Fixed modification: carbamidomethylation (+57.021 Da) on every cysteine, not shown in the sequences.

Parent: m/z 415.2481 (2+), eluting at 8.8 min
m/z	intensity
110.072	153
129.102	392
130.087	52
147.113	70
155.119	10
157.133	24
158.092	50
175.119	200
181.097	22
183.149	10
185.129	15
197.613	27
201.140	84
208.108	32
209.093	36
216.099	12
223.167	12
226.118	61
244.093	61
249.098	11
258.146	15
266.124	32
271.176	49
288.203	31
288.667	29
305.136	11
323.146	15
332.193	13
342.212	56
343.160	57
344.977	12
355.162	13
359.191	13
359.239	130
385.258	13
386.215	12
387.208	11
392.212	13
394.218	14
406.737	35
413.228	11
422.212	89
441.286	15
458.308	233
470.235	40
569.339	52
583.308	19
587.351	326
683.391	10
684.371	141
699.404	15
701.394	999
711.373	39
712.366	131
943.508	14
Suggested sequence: KNEVALR
Assignment confidence: 0.99
Chemical formula: C35H64N12O11
Intensity explained: 63%
Bond coverage: 6 of 6
Peak identities: 175.119 (y1); 288.203 (y2); 359.239 (y3); 458.308 (y4); 587.351 (y5); 701.394 (y6); 158.092 (y1-17); 271.176 (y2-17); 342.212 (y3-17); 441.286 (y4-17); 569.339 (y5-18); 684.371 (y6-17); 226.118 (b2-17); 355.162 (b3-17); 406.737 (p-17(2+)); 157.133 (internal AL-28); 185.129 (internal AL); 216.099 (internal NE-28); 244.093 (internal NE); 343.160 (internal NEV)

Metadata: Sample: Apis mellifera. The protein sample was treated with trypsin for digestion. Run on Q Exactive.